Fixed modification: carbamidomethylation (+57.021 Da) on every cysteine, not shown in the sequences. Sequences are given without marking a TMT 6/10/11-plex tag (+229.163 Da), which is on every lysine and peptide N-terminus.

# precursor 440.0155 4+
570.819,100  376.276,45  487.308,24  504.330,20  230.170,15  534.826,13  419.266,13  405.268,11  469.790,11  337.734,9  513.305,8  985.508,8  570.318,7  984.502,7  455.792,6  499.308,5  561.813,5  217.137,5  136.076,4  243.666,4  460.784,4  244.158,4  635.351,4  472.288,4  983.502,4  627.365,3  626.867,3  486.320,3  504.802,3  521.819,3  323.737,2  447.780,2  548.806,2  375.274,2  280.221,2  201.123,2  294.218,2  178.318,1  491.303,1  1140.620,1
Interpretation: KSYTSDLQK (confident)
PTMs: only the fixed ones; Theoretical neutral mass: 1756.0339 Da; Mass error: -0.6 ppm; Share of listed intensity explained: 72%; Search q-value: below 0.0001; Organism: Homo sapiens; Neutral mass: 1756.033 Da
Peak labels:
570.819	b6++
376.276	y1
487.308	y2-NH3
504.330	y2
230.170	intact tag
419.266	b3++
469.790	b4++
337.734	b2++
513.305	b5++
561.813	b6-H2O++
136.076	immonium Y
460.784	b4-H2O++
244.158	y2-NH3++
627.365	b7++
294.218	b1++

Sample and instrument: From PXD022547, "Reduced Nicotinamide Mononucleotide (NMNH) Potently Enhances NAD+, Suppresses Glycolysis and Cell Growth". Sample origin: Homo sapiens. Sample conditions: material: cultured cells. The sample was digested using trypsin. Instrument and fragmentation method: Orbitrap Fusion Lumos, HCD.